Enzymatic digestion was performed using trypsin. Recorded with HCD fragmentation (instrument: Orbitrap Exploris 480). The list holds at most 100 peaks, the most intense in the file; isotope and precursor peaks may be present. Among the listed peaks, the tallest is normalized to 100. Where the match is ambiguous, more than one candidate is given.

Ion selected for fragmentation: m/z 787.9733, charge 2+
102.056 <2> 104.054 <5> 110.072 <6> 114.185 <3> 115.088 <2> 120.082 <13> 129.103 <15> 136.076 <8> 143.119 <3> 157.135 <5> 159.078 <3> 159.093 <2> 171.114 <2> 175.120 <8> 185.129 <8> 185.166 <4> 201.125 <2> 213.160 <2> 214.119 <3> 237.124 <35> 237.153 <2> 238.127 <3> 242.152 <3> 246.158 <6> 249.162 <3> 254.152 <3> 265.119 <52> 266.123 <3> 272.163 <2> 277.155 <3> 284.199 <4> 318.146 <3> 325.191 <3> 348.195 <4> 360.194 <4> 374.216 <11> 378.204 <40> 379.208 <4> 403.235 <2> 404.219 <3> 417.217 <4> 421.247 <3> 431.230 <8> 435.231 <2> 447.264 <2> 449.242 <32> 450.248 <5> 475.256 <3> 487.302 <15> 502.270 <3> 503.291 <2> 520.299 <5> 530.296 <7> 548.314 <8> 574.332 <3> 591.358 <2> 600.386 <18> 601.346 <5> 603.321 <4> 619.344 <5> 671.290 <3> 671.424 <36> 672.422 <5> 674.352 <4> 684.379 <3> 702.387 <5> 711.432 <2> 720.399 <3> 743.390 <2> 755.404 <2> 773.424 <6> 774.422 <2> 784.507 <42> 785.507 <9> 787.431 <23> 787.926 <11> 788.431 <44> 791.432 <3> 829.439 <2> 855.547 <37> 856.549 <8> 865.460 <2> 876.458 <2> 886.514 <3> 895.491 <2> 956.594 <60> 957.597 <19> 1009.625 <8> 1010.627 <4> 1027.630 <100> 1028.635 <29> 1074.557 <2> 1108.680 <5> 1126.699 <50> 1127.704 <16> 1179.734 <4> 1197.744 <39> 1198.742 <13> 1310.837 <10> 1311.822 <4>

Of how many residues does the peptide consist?
It contains 15 residues.

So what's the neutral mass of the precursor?
It comes to 1573.932 Da, via (m/z − 1.00728) × 2.

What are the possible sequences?
TYLAVATALALLQAR 99%

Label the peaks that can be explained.
imm Y (136.076); internal AV-CO (143.119); internal LA-CO (157.135); internal AV (171.114); y1 (175.120); internal LA (185.129); a2 (237.124); a2+i (238.127); internal LQ (242.152); y2 (246.158); internal YL-CO (249.162); internal VAT-H2O (254.152); b2 (265.119); b2+i (266.123); internal VAT (272.163); internal YL (277.155); internal LAV (284.199); internal YLA (348.195); b3-H2O (360.194); y3 (374.216); b3 (378.204); b3+i (379.208); a4 (421.247); b4-H2O (431.230); internal YLAV (447.264); b4 (449.242); b4+i (450.248); y4 (487.302); b5-H2O (530.296); b5 (548.314); a6 (591.358); y5 (600.386); b6 (619.344); y6 (671.424); y6+i (672.422); b7-H2O (702.387); b7 (720.399); b8-H2O (773.424); b8-H2O+i (774.422); y7 (784.507); y7+i (785.507); b8 (791.432); y8 (855.547); y8+i (856.549); b9-H2O (886.514); y9 (956.594); y9+i (957.597); y10-H2O (1009.625); y10-H2O+i (1010.627); y10 (1027.630); y10+i (1028.635); y11-H2O (1108.680); y11 (1126.699); y11+i (1127.704); y12-H2O (1179.734); y12 (1197.744); y12+i (1198.742)

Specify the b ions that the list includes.
b2, b3, b4, b5, b6, b7 and b8.

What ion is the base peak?
The peak at m/z 1027.630 is the ion y10, which here means the last 10 residues (ATALALLQAR), charge 1+.

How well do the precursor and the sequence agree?
The calculated m/z comes out at 787.9669, for an error of +8.2 ppm.

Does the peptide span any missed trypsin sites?
No missed sites.